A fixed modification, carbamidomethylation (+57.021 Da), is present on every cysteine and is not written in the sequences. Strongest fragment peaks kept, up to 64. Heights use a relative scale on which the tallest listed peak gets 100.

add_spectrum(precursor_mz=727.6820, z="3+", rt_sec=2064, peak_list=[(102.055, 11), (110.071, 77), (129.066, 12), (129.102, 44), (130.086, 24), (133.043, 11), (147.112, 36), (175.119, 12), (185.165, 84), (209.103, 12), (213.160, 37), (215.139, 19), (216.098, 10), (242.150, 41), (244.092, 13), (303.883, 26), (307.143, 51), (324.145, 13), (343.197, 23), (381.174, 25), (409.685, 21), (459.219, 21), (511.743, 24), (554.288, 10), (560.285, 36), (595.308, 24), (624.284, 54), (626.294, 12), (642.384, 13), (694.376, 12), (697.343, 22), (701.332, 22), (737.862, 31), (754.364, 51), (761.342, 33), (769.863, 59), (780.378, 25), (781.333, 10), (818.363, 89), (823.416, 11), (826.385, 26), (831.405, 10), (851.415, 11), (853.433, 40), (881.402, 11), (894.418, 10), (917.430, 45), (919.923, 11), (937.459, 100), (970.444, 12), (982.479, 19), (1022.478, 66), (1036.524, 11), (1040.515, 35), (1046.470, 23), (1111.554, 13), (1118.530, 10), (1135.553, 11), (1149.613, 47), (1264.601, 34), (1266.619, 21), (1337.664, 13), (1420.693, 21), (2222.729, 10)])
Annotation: 147.112 [y1], 307.143 [y2], 624.284 [y5], 761.342 [y6], 381.174 [y6 2+], 818.363 [y7], 409.685 [y7 2+], 917.430 [y8], 459.219 [y8 2+], 1046.470 [y9], 701.332 [y13 2+], 769.863 [y14 2+], 919.923 [y16 2+], 970.444 [y17 2+], 129.066 [b2], 242.150 [b3], 343.197 [b4], 780.378 [b7], 851.415 [b8], 1022.478 [b10], 511.743 [b10 2+], 1135.553 [b11], 1264.601 [b12], 1420.693 [b14], 881.402 [b17 2+], 129.102 [y1-H2O], 130.086 [y1-NH3], 560.285 [y5-CH4SO], 697.343 [y6-CH4SO], 754.364 [y7-CH4SO], 853.433 [y8-CH4SO], 982.479 [y9-CH4SO], 1266.619 [y12-CH4SO], 1337.664 [y13-CH4SO], 737.862 [y14-CH4SO 2+], 626.294 [b6-NH3], 1118.530 [b11-NH3], 823.416 [a8], 209.103 [internal HA], 215.139 [internal LT], 216.098 [internal TN], 324.145 [internal WH], 102.055 [imm E], 110.071 [imm H], 133.043 [imm C(cam)]
Assignment: AGLTNWHAGNIEVGHGM[Oxidation]ICK, confident, 99%
PTMs: oxidation on M17
Precursor mass error: -0.6 ppm
Share of listed intensity explained: 72%
Bonds covered: 15 of 19
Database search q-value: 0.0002
From protein: Histone-lysine N-methyltransferase SMYD1 (SMYD1, Q8NB12)
Protein's organism: Homo sapiens
Precursor neutral mass: 2180.024 Da
Order taken from the database: A1-G2, N5-W6, G9-N10, G16-M17

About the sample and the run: The sample material stems from Homo sapiens. Sample details: material: right atrium biopsy; clinical group: mitral valve regurgitation; fraction: 11. Proteins were digested with trypsin. Acquisition: HCD on Q Exactive.